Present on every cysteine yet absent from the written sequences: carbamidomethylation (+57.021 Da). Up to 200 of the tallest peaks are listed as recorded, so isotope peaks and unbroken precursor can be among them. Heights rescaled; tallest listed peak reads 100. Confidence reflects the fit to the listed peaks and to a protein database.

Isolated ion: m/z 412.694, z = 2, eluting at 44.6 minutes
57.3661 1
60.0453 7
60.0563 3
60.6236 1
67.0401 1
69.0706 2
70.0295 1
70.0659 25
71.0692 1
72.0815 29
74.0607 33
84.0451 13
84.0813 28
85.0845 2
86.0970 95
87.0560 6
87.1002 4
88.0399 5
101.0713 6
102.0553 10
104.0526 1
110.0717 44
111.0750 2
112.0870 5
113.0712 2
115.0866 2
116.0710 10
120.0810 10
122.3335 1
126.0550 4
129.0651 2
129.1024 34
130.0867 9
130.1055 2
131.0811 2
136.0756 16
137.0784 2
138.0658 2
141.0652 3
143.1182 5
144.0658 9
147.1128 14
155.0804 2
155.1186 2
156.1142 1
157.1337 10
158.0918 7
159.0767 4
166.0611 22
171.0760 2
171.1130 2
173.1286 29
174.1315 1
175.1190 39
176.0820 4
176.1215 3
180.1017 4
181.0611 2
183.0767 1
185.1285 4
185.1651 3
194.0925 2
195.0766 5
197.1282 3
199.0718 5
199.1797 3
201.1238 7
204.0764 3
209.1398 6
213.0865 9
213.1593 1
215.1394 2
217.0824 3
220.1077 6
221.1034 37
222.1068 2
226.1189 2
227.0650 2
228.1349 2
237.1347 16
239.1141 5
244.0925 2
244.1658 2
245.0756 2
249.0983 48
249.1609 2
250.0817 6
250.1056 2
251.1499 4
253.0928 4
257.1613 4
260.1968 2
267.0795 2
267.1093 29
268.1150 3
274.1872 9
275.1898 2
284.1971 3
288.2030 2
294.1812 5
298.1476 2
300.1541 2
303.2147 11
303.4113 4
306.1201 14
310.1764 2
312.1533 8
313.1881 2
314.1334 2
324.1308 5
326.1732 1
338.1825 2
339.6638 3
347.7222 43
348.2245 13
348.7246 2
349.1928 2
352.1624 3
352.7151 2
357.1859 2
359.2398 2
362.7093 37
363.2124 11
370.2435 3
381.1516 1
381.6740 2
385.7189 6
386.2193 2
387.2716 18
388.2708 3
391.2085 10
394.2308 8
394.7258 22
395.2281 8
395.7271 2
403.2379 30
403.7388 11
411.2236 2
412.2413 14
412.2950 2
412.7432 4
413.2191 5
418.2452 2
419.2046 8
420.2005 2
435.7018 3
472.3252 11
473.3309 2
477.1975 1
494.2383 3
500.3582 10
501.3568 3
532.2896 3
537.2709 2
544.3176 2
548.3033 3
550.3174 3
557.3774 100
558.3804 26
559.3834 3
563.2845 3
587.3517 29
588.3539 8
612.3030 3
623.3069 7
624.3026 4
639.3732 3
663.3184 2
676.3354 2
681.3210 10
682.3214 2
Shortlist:
- (ac)-TGSNEFK (fairly confident, 90%)
Modified residues: acetylation on the N-terminus
Molecular formula: C35H53N9O14
Intensity explained: 15%
Bond coverage: 5 of 6
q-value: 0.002
Source protein: Mitotic checkpoint protein BUB3 (BUB3, O43684)
Location: 2-8
Taxon: Homo sapiens
Measured neutral mass: 823.373 Da
What each peak is: 60.0453 = immonium S; 74.0607 = immonium T; 84.0451 = immonium E-H2O; 84.0813 = immonium K-NH3; 85.0845 = immonium K-NH3+i; 87.0560 = immonium N; 102.0553 = immonium E; 116.0710 = a1; 120.0810 = immonium F; 129.1024 = y1-H2O; 130.0867 = y1-NH3; 130.1055 = y1-H2O+i; 144.0658 = b1; 147.1128 = y1; 183.0767 = b2-H2O; 294.1812 = y2; 537.2709 = y4; 624.3026 = y5; 681.3210 = y6; 682.3214 = y6+i

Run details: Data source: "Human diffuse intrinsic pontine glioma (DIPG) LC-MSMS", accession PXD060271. The sample derives from Homo sapiens. enzyme=trypsin. Setup: Q Exactive HF, HCD.